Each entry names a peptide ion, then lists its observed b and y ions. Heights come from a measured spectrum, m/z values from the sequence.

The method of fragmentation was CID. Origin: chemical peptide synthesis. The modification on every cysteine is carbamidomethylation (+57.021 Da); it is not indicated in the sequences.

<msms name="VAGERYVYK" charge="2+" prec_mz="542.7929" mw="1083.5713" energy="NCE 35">
<MZ>775.410 938.473 493.259 457.740 310.176 914.473 676.341 728.409 985.510 513.278 171.113 572.308 357.177 409.245 469.740 857.452 228.134 364.708 388.208 429.229 338.674</MZ>
<h>1.000 0.880 0.730 0.500 0.400 0.380 0.170 0.150 0.130 0.110 0.060 0.050 0.040 0.040 0.040 0.040 0.030 0.030 0.020 0.020 0.010</h>
<annotation>"b7" "b8" "y8 2+" "y7 2+" "y2" "y7" "b6" "y5" "y8" "b5" "b2" "y4" "b4" "y3" "b8 2+" "y6" "b3" "y5 2+" "b7 2+" "y6 2+" "b6 2+"</annotation>
</msms>

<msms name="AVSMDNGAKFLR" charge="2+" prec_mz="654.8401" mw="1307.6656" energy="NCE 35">
<MZ>569.787 805.468 920.495 1138.567 435.271 526.271 619.322 691.425 618.255 634.404 1021.477 1134.561 460.751 504.212 563.366 258.145 403.238 567.784 1051.535 288.203 511.242 389.185 746.314 437.708 675.277 874.409</MZ>
<h>1.000 0.355 0.258 0.258 0.210 0.210 0.210 0.161 0.129 0.129 0.129 0.129 0.113 0.113 0.113 0.097 0.097 0.097 0.081 0.065 0.065 0.048 0.048 0.032 0.032 0.032</h>
<annotation>"y10 2+" "y7" "y8" "y10" "y3" "y9 2+" "y11 2+" "y6" "b6" "y5" "b10" "b11" "y8 2+" "b5" "y4" "b3" "y7 2+" "b11 2+" "y9" "y2" "b10 2+" "b4" "b8" "b9 2+" "b7" "b9"</annotation>
</msms>

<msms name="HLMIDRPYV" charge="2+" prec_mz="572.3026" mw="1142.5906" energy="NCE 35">
<MZ>893.455 251.150 513.763 762.414 1006.539 534.303 649.330 610.302 382.191 383.705 495.275 766.403 378.202 281.150 863.456 432.231 503.773 325.169</MZ>
<h>1.000 0.470 0.310 0.260 0.160 0.120 0.120 0.080 0.070 0.070 0.070 0.050 0.040 0.030 0.030 0.020 0.020 0.010</h>
<annotation>"y7" "b2" "b8 2+" "y6" "y8" "y4" "y5" "b5" "b3" "b6 2+" "b4" "b6" "y3" "y2" "b7" "b7 2+" "y8 2+" "y5 2+"</annotation>
</msms>

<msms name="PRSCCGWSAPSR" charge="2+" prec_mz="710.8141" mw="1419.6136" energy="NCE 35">
<MZ>703.352 1062.424 1167.467 760.374 662.288 359.204 517.273 254.161 904.355 920.404 430.241 1080.435 991.387 1246.509 341.193 496.197 501.224 661.254 262.151 584.237 718.276 1159.477</MZ>
<h>1.000 0.310 0.259 0.190 0.155 0.138 0.121 0.086 0.086 0.086 0.069 0.069 0.052 0.052 0.034 0.034 0.034 0.034 0.017 0.017 0.017 0.017</h>
<annotation>"y6" "b9" "y10" "y7" "y11 2+" "y3" "y5" "b2" "b7" "y8" "y4" "y9" "b8" "b11" "b3" "b8 2+" "b4" "b5" "y2" "y10 2+" "b6" "b10"</annotation>
</msms>

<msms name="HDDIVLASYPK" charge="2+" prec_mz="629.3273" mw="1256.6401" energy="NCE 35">
<MZ>1005.562 1120.589 777.451 253.093 244.166 678.382 890.535 1014.489 481.204 580.273 368.120 565.298 764.394 693.357 494.261 851.426 407.229 347.182 389.229 426.217 556.275</MZ>
<h>1.000 0.800 0.680 0.440 0.430 0.430 0.430 0.420 0.370 0.350 0.270 0.270 0.230 0.210 0.200 0.200 0.120 0.020 0.010 0.010 0.010</h>
<annotation>"y9" "y10" "y7" "b2" "y2" "y6" "y8" "b9" "b4" "b5" "b3" "y5" "b7" "b6" "y4" "b8" "y3" "b6 2+" "y7 2+" "b8 2+" "b10 2+"</annotation>
</msms>

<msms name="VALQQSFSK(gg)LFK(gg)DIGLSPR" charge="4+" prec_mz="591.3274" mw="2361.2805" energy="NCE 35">
<MZ>731.399 529.309 755.078 530.298 573.817 359.204 630.359 693.704 472.288 574.305 861.446 500.283 612.000 608.838 651.018 757.420 976.023 540.314 579.321 642.393 774.414 794.944 860.954 501.288 631.007 668.702 682.372 868.478 272.172 284.197 321.700 412.255 552.296 608.332 627.346 751.428 803.441 911.994 917.497 171.113</MZ>
<h>1.000 0.340 0.320 0.150 0.140 0.100 0.100 0.090 0.080 0.070 0.070 0.060 0.060 0.050 0.050 0.050 0.050 0.040 0.040 0.040 0.040 0.040 0.040 0.030 0.030 0.030 0.030 0.030 0.020 0.020 0.020 0.020 0.020 0.020 0.020 0.020 0.020 0.020 0.020 0.010</h>
<annotation>"y17 3+" "y5" "y18 3+" "y12 3+" "y9 2+" "y3" "y10 2+" "y16 3+" "y4" "b13 3+" "b8" "y8 2+" "b14 3+" "b10 2+" "y15 3+" "y7" "y15 2+" "b5" "y13 3+" "y6" "b7" "y12 2+" "b13 2+" "y11 3+" "b15 3+" "b16 3+" "b11 2+" "y13 2+" "y2" "b3" "y6 2+" "b4" "b9 2+" "y14 3+" "b6" "y11 2+" "b12 2+" "y14 2+" "b14 2+" "b2"</annotation>
</msms>

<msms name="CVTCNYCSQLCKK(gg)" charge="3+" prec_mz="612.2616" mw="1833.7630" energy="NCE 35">
<MZ>788.339 600.779 549.281 662.365 877.456 519.247 737.815 635.228 260.106 790.424 798.291 657.800 1037.487 361.154 389.251 439.232 958.322 261.156 331.686 521.185 837.873 1173.412 395.716</MZ>
<h>1.000 0.300 0.250 0.180 0.150 0.130 0.110 0.100 0.090 0.060 0.060 0.050 0.050 0.040 0.040 0.030 0.030 0.020 0.020 0.020 0.020 0.020 0.010</h>
<annotation>"y11 2+" "y8 2+" "y3" "y4" "y6" "y7 2+" "y10 2+" "b5" "b2" "y5" "b6" "y9 2+" "y7" "b3" "y2" "y6 2+" "b7" "y1" "y4 2+" "b4" "y12 2+" "b9" "y5 2+"</annotation>
</msms>

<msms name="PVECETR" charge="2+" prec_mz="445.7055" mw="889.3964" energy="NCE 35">
<MZ>694.282 276.167 197.128 565.240 615.244 397.179 326.171 793.351 175.119 405.209 486.202 716.292</MZ>
<h>1.000 0.260 0.200 0.200 0.170 0.160 0.130 0.130 0.080 0.060 0.040 0.020</h>
<annotation>"y5" "y2" "b2" "y4" "b5" "y6 2+" "b3" "y6" "y1" "y3" "b4" "b6"</annotation>
</msms>

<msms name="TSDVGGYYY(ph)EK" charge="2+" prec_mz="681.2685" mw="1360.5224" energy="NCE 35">
<MZ>959.355 902.333 1058.423 304.114 1173.450 403.182 519.185 587.229 845.312 460.204 843.352 630.745 517.225 529.715 1086.382 276.155 1215.424</MZ>
<h>1.000 0.300 0.180 0.170 0.150 0.140 0.140 0.110 0.100 0.060 0.050 0.040 0.030 0.030 0.030 0.020 0.020</h>
<annotation>"y7" "y6" "y8" "b3" "y9" "b4" "y3" "y9 2+" "y5" "b5" "b8" "y10 2+" "b6" "y8 2+" "b9" "y2" "b10"</annotation>
</msms>

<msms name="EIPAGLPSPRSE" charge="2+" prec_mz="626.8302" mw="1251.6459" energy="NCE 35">
<MZ>505.767 672.331 581.329 1010.527 553.304 842.437 488.246 468.245 562.309 575.278 678.382 785.415 243.134 340.187 765.414 913.474</MZ>
<h>1.000 0.510 0.160 0.070 0.050 0.040 0.030 0.020 0.020 0.020 0.020 0.020 0.010 0.010 0.010 0.010</h>
<annotation>"y10 2+" "y6" "b6" "y10" "b11 2+" "y8" "y4" "b5" "y11 2+" "y5" "b7" "y7" "b2" "b3" "b8" "y9"</annotation>
</msms>

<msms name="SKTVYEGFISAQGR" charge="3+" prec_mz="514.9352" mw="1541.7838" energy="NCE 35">
<MZ>431.236 360.199 556.785 912.446 631.352 456.727 316.180 259.638 656.333 592.303 664.336 1025.530 232.140 216.134 579.314 416.250 564.278 708.356 765.378 175.119 389.714 418.225 482.746 613.812 684.843 317.182 383.193 159.095 180.603 354.682 778.421 835.442 518.268 728.383 1112.562</MZ>
<h>1.000 0.872 0.782 0.654 0.615 0.590 0.564 0.449 0.436 0.372 0.359 0.269 0.256 0.192 0.192 0.154 0.154 0.154 0.115 0.103 0.103 0.103 0.103 0.077 0.077 0.064 0.064 0.051 0.038 0.038 0.038 0.038 0.026 0.026 0.026</h>
<annotation>"y4" "y3" "b10 2+" "b8" "y6" "b8 2+" "y6 2+" "y5 2+" "b12 2+" "b11 2+" "y12 2+" "b9" "y2" "b2" "b5" "b4" "y10 2+" "b6" "b7" "y1" "y7 2+" "y8 2+" "y9 2+" "y11 2+" "b13 2+" "b3" "b7 2+" "b3 2+" "y3 2+" "b6 2+" "y7" "y8" "y5" "y13 2+" "b10"</annotation>
</msms>

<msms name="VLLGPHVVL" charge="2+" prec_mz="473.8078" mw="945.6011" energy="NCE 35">
<MZ>734.456 213.160 621.372 408.261 367.732 815.514 326.244 564.350 716.445 383.265 231.170 424.274 358.726 847.540</MZ>
<h>1.000 0.460 0.460 0.350 0.330 0.220 0.160 0.100 0.060 0.040 0.030 0.030 0.020 0.020</h>
<annotation>"y7" "b2" "y6" "b8 2+" "y7 2+" "b8" "b3" "y5" "b7" "b4" "y2" "y8 2+" "b7 2+" "y8"</annotation>
</msms>

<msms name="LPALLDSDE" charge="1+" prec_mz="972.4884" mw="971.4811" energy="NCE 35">
<MZ>825.435 623.376 508.349 395.265 859.404 691.314 710.408 578.230 282.181 762.352 465.146 350.119</MZ>
<h>1.000 0.530 0.300 0.260 0.230 0.210 0.170 0.100 0.070 0.070 0.050 0.020</h>
<annotation>"b8" "b6" "b5" "b4" "y8" "y6" "b7" "y5" "b3" "y7" "y4" "y3"</annotation>
</msms>